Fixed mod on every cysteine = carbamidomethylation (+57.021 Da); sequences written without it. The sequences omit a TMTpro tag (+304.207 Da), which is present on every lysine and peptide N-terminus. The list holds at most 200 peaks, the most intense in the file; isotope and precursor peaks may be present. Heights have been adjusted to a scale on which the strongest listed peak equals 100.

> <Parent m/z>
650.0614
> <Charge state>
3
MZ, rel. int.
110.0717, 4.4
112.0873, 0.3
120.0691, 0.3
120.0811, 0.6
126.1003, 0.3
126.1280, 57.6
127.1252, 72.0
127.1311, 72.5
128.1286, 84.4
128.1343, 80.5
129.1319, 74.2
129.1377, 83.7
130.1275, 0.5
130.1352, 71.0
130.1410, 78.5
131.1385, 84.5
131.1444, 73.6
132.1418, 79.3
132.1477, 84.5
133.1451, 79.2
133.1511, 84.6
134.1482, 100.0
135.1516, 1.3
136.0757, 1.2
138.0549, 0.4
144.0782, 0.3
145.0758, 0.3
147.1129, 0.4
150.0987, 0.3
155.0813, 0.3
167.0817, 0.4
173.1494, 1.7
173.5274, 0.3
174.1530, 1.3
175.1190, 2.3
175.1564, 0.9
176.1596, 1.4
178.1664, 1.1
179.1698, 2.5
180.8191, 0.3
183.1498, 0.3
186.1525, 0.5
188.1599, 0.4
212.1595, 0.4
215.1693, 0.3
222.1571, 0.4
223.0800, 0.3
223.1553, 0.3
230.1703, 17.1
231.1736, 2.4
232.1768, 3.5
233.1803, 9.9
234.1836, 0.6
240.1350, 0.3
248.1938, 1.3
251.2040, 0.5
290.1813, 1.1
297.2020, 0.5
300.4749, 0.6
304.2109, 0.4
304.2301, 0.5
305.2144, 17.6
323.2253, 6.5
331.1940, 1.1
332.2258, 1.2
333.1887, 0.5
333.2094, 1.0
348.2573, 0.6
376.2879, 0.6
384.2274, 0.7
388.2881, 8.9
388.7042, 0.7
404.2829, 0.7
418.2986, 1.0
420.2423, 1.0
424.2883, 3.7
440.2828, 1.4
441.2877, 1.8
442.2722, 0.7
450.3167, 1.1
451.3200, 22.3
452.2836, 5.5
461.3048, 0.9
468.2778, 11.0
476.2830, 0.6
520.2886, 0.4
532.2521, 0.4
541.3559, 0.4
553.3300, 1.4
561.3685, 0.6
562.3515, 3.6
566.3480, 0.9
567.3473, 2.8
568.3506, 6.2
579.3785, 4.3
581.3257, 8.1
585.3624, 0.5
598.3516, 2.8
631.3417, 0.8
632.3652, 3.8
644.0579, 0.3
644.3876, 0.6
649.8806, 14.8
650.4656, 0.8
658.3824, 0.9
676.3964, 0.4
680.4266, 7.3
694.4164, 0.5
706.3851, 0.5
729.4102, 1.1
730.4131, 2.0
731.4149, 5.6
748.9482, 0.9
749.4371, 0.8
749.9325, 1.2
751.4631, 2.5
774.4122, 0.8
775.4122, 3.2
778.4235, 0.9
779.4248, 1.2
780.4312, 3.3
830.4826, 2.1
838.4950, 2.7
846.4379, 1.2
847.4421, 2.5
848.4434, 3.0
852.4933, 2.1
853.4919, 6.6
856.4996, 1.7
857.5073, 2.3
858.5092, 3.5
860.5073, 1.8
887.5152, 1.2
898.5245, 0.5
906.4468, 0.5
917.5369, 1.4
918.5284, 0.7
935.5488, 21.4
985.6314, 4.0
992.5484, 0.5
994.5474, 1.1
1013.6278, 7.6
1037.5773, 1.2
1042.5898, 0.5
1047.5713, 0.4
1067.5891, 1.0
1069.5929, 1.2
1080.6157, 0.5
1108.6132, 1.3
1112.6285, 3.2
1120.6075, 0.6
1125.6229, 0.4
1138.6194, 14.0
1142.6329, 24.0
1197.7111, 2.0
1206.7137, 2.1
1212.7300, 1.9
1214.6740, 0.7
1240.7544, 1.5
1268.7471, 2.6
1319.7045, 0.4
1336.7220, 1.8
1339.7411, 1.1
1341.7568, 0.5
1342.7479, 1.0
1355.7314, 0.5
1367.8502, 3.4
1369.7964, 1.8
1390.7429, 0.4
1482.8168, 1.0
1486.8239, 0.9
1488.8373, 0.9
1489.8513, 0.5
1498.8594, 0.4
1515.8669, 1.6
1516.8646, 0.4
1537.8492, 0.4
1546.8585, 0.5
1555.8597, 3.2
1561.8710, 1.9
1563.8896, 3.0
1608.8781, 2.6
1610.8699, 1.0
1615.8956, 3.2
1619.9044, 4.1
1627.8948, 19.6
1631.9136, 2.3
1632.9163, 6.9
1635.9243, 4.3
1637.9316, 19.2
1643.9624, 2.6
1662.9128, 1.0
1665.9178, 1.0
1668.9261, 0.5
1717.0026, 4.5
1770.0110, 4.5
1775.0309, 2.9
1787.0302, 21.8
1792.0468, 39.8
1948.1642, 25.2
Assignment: FEKPSATQK
Probability correct: 0.99
Modifications: only the fixed ones
Calculated mass: 1947.1611 Da
Precursor error: +0.7 ppm
Organism: Python bivittatus
Observed mass: 1947.162 Da
Residues whose order the peaks leave open: none
Assigned peaks: 451.3200: y1 | 579.3785: y2 | 680.4266: y3 | 751.4631: y4 | 838.4950: y5 | 935.5488: y6 | 468.2778: y6++ | 1367.8502: y7 | 748.9482: y8++ | 452.2836: b1 | 581.3257: b2 | 1013.6278: b3 | 1197.7111: b5 | 1268.7471: b6 | 1369.7964: b7 | 749.4371: b8++ | 561.3685: y2-H2O | 562.3515: y2-NH3 | 917.5369: y6-H2O | 918.5284: y6-NH3 | 676.3964: b7-H2O++ | 424.2883: a1 | 553.3300: a2 | 985.6314: a3 | 1240.7544: a6 | 644.0579: p-H2O+++ | 644.3876: p-NH3+++ | 1948.1642: p | 120.0811: Imm-F | 305.2144: cleaved tag | 126.1280: reporter | 127.1252: reporter | 127.1311: reporter | 128.1286: reporter | 128.1343: reporter | 129.1319: reporter | 129.1377: reporter | 130.1275: reporter | 130.1352: reporter | 130.1410: reporter | 131.1385: reporter | 131.1444: reporter | 132.1418: reporter | 132.1477: reporter | 133.1451: reporter | 133.1511: reporter | 134.1482: reporter | 135.1516: reporter | 749.9325: b8++ isotope

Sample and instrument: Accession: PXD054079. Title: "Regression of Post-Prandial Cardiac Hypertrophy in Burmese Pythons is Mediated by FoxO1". Source organism: Python bivittatus. Conditions of this sample: material: heart ventricle tissue; mixed: pooled feeding timepoints (TMT multiplex). Protease: trypsin. Spectra from Q Exactive HF-X. The software merged each recognised isotope cluster into one peak at charge 1.